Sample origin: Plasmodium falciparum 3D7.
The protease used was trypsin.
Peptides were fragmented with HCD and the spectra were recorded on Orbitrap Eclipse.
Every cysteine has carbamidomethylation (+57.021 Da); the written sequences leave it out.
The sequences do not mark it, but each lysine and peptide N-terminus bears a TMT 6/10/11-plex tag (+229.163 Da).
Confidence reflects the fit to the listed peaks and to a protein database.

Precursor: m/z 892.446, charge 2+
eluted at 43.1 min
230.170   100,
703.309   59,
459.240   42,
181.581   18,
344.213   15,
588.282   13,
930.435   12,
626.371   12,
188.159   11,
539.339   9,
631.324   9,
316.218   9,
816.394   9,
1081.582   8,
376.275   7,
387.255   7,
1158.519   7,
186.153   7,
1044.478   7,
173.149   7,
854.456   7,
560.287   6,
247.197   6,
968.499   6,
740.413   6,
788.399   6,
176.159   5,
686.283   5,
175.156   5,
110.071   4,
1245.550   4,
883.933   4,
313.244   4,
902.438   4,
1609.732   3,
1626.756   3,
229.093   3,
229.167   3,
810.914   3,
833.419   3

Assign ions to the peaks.
y2 539.34 | y3 626.37 | y4 740.41 | y5 854.46 | y6 968.50 | y7 1081.58 | b1 344.21 | b2 459.24 | b3 588.28 | b4 703.31 | b5 816.39 | b6 930.44 | b7 1044.48 | b8 1158.52 | b9 1245.55 | b4-NH3 686.28 | a1 316.22 | a3 560.29 | a5 788.40 | a6 902.44 | precursor-NH3²⁺ 883.93 | NN internal 229.09 | tag ion 230.17

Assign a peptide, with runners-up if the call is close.
NDEDLNNNSKY
Certainty: 99%
Other contenders: none close